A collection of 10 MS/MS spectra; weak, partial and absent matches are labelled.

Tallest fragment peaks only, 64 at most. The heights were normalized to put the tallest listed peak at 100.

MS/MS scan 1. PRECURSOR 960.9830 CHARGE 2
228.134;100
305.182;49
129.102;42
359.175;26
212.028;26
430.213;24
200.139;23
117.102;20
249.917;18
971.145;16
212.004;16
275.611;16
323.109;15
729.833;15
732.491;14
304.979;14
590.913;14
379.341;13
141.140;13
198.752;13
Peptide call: VQMAKEEELAESSAISAK
Confidence in the match: uncertain
Alternatives: n/a
Measured neutral mass: 1919.951 Da
Annotation: 305.18 (y3) | 228.13 (b2) | 359.18 (b3) | 430.21 (b4) | 129.10 (y1-H2O) | 200.14 (a2)

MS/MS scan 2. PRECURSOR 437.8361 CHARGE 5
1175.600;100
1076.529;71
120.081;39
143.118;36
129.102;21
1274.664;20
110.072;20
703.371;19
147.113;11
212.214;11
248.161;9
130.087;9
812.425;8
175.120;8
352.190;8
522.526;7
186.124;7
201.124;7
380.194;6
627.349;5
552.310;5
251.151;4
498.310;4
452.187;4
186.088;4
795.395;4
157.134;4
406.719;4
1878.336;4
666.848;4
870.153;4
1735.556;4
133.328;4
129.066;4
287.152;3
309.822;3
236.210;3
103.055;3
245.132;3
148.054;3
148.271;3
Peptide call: VFRPQRFEDVVGQEHITK
Confidence in the match: probable
Alternatives: n/a
Monoisotopic mass: 2184.1440 Da
Precursor mass error: +0.1 ppm
Matched intensity: 55%
Taxon: Bacillus subtilis
Measured neutral mass: 2184.144 Da
Order not fixed by the main ion series: V1-D9, G12-Q13, H15-I16
Annotation: 147.11 (y1) | 248.16 (y2) | 498.31 (y4) | 627.35 (y5) | 812.43 (y7) | 406.72 (y7²⁺) | 1175.60 (b9) | 1274.66 (b10) | 129.10 (y1-H2O) | 130.09 (y1-NH3) | 795.40 (y7-NH3) | 186.09 (internal GQ) | 251.15 (internal HI) | 380.19 (internal EHI) | 452.19 (internal GQEH) | 110.07 (imm. H) | 120.08 (imm. F)

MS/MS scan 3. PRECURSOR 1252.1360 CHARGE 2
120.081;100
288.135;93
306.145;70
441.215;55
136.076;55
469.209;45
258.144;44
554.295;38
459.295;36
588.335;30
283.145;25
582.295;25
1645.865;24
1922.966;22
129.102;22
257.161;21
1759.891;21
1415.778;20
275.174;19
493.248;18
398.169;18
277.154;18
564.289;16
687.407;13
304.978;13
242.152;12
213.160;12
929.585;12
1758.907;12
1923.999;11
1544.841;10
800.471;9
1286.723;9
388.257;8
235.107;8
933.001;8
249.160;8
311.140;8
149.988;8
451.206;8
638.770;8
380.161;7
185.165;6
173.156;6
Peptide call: ASFYLYNTEEEIDKLVEALQK
Confidence in the match: probable
Alternatives: n/a
Monoisotopic mass: 2502.2530 Da
Precursor mass error: +1.8 ppm
Matched intensity: 78%
Taxon: Bacillus subtilis
Measured neutral mass: 2502.257 Da
Order not fixed by the main ion series: A1-F3, N7-L15, Q20-K21
Annotation: 275.17 (y2) | 388.26 (y3) | 459.30 (y4) | 588.34 (y5) | 687.41 (y6) | 1758.91 (y15) | 306.15 (b3) | 469.21 (b4) | 582.30 (b5) | 129.10 (y1-H2O) | 257.16 (y2-H2O) | 258.14 (y2-NH3) | 288.14 (b3-H2O) | 564.29 (b5-H2O) | 441.22 (a4) | 554.30 (a5) | 185.17 (internal LV-CO) | 213.16 (internal LV) | 235.11 (internal SF) | 242.15 (internal LQ) | 249.16 (internal YL-CO) | 277.15 (internal YL) | 283.15 (internal FY-CO) | 311.14 (internal FY) | 120.08 (imm. F) | 136.08 (imm. Y)

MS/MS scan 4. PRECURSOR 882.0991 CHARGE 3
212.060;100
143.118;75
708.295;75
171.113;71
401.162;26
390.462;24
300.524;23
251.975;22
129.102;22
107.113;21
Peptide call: AVDDLSFDIYKGETLGLVGESGC[+71.0371]GK
Confidence in the match: uncertain
Alternatives: n/a
Measured neutral mass: 2643.275 Da
Annotation: 708.30 (y7) | 171.11 (b2) | 401.16 (b4) | 129.10 (y1-H2O) | 143.12 (a2)

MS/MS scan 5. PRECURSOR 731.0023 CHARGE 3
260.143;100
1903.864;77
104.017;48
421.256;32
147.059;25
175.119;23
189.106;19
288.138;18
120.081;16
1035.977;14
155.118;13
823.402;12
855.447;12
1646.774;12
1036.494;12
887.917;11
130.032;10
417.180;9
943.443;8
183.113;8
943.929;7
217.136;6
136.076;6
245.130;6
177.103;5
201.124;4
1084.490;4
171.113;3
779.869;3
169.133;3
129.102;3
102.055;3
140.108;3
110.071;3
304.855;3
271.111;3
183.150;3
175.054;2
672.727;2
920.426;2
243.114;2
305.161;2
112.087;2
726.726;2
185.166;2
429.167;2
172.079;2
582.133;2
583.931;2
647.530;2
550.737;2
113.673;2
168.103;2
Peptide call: C[+71.0371]LEESMNVIMDRYDVFR
Confidence in the match: probable
Alternatives: n/a
Taxon: Bacillus subtilis
Measured neutral mass: 2189.985 Da
Annotation: 175.12 (y1) | 421.26 (y3) | 855.45 (y6) | 823.40 (y13²⁺) | 887.92 (y14²⁺) | 1903.86 (y15) | 288.14 (b2) | 417.18 (b3) | 305.16 (y2-NH3) | 1084.49 (y8-NH3) | 943.93 (y15-NH3²⁺) | 147.06 (a1) | 260.14 (a2) | 217.14 (internal IM-CO) | 245.13 (internal IM) | 102.06 (imm. E) | 112.09 (imm. R-NH3) | 120.08 (imm. F) | 136.08 (imm. Y)

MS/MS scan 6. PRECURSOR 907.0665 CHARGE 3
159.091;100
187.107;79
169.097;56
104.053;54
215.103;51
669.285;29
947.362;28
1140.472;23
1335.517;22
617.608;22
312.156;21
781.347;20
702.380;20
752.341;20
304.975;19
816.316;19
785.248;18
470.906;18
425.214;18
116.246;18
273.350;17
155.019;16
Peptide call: DVPAPDVFTNSQIMAWMM[Oxidation]DEYSR
Confidence in the match: probable
Alternatives: DVPAPDVFTNSQIMAWM[Oxidation]MDEYSR (outside chance)
Monoisotopic mass: 2718.1764 Da
Precursor mass error: +0.5 ppm
Matched intensity: 73%
Taxon: Bacillus subtilis
Measured neutral mass: 2718.178 Da
Order not fixed by the main ion series: D1-V2, A4-I13, M14-W16, D19-E20, Y21-R23
Annotation (top candidate): 425.21 (y3) | 669.29 (y5) | 816.32 (y6) | 947.36 (y7) | 1335.52 (y10) | 215.10 (b2) | 312.16 (b3) | 1140.47 (y9-CH4SO) | 187.11 (a2) | 169.10 (internal PA) | 104.05 (imm. M) | 159.09 (imm. W)

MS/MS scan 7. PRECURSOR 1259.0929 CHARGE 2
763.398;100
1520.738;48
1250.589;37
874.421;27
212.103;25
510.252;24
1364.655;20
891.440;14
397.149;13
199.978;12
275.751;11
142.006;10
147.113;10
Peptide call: AC[+71.0371]AM[+15.9949]SGYLLGVNPFDQPGVEAYK
Confidence in the match: probable
Alternatives: n/a
Taxon: Bacillus subtilis
Measured neutral mass: 2516.171 Da
Annotation: 147.11 (y1) | 510.25 (y4) | 763.40 (y7) | 891.44 (y8) | 1250.59 (y11) | 1520.74 (y14) | 1364.66 (b13) | 874.42 (y8-NH3) | 212.10 (internal NP)

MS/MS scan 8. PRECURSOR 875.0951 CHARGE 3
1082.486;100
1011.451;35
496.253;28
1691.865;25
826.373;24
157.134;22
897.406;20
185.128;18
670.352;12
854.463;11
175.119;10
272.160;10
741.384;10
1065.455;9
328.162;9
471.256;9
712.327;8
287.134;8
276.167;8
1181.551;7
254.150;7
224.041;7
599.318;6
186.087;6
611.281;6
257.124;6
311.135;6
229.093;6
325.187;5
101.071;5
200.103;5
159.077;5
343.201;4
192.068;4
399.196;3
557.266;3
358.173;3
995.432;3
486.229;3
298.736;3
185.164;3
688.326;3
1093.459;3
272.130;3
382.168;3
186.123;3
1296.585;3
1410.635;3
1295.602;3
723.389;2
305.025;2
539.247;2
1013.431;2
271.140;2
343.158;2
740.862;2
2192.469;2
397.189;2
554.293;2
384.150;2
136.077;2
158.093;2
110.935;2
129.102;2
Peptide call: ALSAQQAALSTTANNVANANTDGYTR
Confidence in the match: secure
Alternatives: n/a
Monoisotopic mass: 2622.2634 Da
Precursor mass error: +0.0 ppm
Matched intensity: 80%
Taxon: Bacillus subtilis
Measured neutral mass: 2622.263 Da
Order not fixed by the main ion series: A1-L2, S10-N14, G23-Y24
Annotation: 175.12 (y1) | 276.17 (y2) | 496.25 (y4) | 611.28 (y5) | 712.33 (y6) | 826.37 (y7) | 897.41 (y8) | 1011.45 (y9) | 1082.49 (y10) | 1181.55 (y11) | 1295.60 (y12) | 185.13 (b2) | 272.16 (b3) | 343.20 (b4) | 471.26 (b5) | 599.32 (b6) | 670.35 (b7) | 741.38 (b8) | 854.46 (b9) | 158.09 (y1-NH3) | 1065.46 (y10-NH3) | 254.15 (b3-H2O) | 325.19 (b4-H2O) | 157.13 (a2) | 159.08 (internal SA) | 186.09 (internal AN) | 200.10 (internal AQ) | 229.09 (internal NN) | 257.12 (internal QQ) | 271.14 (internal QAA) | 287.13 (internal SAQ) | 328.16 (internal AQQ) | 399.20 (internal AQQA) | 101.07 (imm. Q) | 136.08 (imm. Y)

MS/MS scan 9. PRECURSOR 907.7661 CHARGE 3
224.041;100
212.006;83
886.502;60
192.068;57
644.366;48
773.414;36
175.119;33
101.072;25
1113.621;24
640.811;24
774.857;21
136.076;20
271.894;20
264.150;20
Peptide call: MEQQQNSYDENQIQVLEGLEAVR
Confidence in the match: uncertain
Alternatives: n/a
Measured neutral mass: 2720.276 Da
Annotation: 175.12 (y1) | 644.37 (y6) | 773.41 (y7) | 886.50 (y8) | 1113.62 (y10) | 101.07 (imm. Q) | 136.08 (imm. Y)

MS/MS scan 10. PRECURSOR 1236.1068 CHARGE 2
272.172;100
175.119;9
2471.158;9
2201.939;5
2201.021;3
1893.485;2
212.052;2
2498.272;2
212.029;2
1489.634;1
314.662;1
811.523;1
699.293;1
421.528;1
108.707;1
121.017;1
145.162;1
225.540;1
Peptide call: IAVELADEPIFTSDNPRSEDPR
Confidence in the match: uncertain
Alternatives: n/a
Measured neutral mass: 2470.199 Da
Annotation: 175.12 (y1) | 272.17 (y2)

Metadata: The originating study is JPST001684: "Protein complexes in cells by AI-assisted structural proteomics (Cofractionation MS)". Organism of origin: Bacillus subtilis subsp. subtilis str. 168. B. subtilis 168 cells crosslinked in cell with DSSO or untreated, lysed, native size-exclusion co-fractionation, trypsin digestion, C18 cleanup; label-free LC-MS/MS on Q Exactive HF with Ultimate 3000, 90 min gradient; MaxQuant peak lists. The proteins were cleaved with trypsin.